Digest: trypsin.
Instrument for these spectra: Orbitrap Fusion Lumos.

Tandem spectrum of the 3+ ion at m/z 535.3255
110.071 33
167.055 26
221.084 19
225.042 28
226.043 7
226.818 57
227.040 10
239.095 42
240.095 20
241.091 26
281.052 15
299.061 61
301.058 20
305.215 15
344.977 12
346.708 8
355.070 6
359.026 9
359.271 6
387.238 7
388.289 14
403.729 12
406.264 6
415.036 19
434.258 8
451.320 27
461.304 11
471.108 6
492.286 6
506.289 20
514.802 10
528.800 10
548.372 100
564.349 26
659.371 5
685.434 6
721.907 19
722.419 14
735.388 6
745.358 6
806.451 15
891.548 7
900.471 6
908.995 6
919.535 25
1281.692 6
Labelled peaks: 451.320: y1 | 548.372: y2 | 685.434: y3 | 564.349: b2 | 346.708: b3 2+ | 806.451: b4 | 403.729: b4 2+ | 919.535: b5 | 528.800: b6 2+ | 110.071: Imm-H | 305.215: cleaved tag
Peptide: MK(tmtpro)QNLHPK(tmtpro) [50%]; or MK(tmtpro)QNIHPK(tmtpro) [50%]
Mass alone cannot separate the I and L versions.